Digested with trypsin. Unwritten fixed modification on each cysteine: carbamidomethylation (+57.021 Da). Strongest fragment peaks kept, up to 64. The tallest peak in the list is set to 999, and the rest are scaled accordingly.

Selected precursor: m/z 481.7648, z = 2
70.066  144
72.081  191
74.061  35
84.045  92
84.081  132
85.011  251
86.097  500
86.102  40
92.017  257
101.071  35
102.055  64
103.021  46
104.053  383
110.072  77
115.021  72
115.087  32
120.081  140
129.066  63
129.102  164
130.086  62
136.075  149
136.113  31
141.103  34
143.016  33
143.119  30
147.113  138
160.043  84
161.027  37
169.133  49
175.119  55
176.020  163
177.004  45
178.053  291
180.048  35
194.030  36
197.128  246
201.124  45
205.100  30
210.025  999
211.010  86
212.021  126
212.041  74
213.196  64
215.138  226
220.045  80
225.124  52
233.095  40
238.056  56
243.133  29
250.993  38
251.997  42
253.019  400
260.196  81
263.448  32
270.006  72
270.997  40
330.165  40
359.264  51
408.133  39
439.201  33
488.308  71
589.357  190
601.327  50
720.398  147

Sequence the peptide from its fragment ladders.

For the precursor at m/z 481.7648 in charge state 2+, the neutral mass is 961.515 Da.

From the C-terminus, the y series, with water plus one proton (19.018) as its origin:
y1 147.113: +128.095 = K
y2 260.196: +113.083 = L/I
y3 359.264: +99.068 = V
y4 488.308: +129.044 = E
y5 589.357: +101.049 = T
y6 720.398: +131.041 = M
MH+ minus the last y ion: 242.12 = a mass that would fit E + L/I, or K + N

These singly charged ions give only part of the sequence: (242.12 Da)MTEVLK. L is written for L/I.

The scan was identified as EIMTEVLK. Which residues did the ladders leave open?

EI accounts for the 242.12 gap (calc. 242.127).
The whole peptide comes to 961.515 Da, against 961.515 measured.

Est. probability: 99%
Interpreted peaks: 147.11 y1 | 260.20 y2 | 359.26 y3 | 488.31 y4 | 589.36 y5 | 720.40 y6 | 243.13 b2 | 129.10 y1-H2O | 130.09 y1-NH3 | 225.12 b2-H2O | 102.06 a1 | 215.14 a2 | 330.17 int(TEV) | 72.08 imm V | 74.06 imm T | 84.05 imm E-H2O | 84.08 imm K-NH3 | 86.10 imm L/I | 104.05 imm M